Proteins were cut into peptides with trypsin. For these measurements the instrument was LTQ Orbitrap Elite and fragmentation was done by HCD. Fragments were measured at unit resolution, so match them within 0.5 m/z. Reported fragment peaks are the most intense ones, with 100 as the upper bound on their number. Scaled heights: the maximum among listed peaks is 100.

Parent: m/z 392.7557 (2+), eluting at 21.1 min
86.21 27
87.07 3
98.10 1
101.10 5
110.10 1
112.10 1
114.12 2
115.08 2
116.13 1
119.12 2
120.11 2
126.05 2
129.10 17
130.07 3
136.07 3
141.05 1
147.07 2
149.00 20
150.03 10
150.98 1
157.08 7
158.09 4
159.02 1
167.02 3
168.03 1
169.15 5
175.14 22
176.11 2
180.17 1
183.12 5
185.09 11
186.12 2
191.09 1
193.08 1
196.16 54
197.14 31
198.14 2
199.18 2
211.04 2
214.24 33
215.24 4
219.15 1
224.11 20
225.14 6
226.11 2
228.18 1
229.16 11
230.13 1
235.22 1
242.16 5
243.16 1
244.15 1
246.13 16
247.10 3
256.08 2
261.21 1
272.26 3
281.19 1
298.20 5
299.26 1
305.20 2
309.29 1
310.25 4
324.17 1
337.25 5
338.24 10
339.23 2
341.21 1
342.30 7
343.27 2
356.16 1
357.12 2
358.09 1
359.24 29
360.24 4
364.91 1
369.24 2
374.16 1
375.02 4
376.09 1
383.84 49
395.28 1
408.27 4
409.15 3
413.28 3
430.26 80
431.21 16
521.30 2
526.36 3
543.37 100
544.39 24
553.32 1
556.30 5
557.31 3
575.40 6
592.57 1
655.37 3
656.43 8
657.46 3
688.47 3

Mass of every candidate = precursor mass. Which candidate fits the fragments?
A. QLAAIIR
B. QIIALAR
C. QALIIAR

The answer is QIIALAR, option B. b and y ion matches: 6 for A, 9 for B and 4 for C.

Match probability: 0.95
Explained peaks: Imm-L/I (86.21); a1 (101.10); y1-H2O (157.08); y1 (175.14); a2 (214.24); b2-H2O (224.11); y2-NH3 (229.16); b2 (242.16); y2 (246.13); b3-H2O (337.25); b3-NH3 (338.24); y3-NH3 (342.30); y3 (359.24); y3 13C (360.24); precursor-H2O²⁺ (383.84); b4-H2O (408.27); y4-NH3 (413.28); y4 (430.26); y4 13C (431.21); b5-H2O (521.30); y5-NH3 (526.36); y5 (543.37); y5 13C (544.39); y6 (656.43); y6 13C (657.46)